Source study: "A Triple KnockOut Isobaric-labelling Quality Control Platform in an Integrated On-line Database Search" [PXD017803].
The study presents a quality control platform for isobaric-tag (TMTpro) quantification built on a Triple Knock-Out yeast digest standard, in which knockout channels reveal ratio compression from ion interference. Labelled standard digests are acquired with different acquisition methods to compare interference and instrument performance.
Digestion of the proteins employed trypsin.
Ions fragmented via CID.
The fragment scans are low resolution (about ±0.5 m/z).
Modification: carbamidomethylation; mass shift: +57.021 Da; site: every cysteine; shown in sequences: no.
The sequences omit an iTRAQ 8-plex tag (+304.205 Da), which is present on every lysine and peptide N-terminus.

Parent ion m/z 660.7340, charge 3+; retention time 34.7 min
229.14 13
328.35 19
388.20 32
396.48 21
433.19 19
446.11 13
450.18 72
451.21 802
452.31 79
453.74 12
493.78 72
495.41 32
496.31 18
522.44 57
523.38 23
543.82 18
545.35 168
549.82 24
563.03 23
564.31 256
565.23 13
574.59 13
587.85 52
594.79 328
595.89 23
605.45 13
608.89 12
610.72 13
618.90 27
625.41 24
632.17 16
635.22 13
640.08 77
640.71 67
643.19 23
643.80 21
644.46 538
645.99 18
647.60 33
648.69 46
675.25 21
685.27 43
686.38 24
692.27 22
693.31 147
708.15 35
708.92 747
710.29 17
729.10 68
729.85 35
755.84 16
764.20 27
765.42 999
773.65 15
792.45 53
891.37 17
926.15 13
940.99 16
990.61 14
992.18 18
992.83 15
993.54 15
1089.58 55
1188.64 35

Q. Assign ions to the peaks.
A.
y(1) +K 451.21
y(2) +L 564.31
y(3) +E 693.31
y(4) +V 792.45
b(7) 1089.58
b(7)++ 545.35
b(8) +V 1188.64
b(8)++ 594.79
b(9)++ +V 644.46
b(10)++ +E 708.92
b(11)++ +L 765.42
y(1) iso1 452.31
y(2) iso1 565.23

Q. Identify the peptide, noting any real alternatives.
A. TLVDQEVVVELK - almost certain

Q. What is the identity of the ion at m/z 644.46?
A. Ion b(9)++ is the peak at m/z 644.46: the first 9 residues (TLVDQEVVV), charge 2+.

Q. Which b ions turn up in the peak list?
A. b7, b8, b9, b10 and b11.

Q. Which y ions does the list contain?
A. y1, y2, y3 and y4.

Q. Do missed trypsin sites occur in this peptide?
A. Count: 0.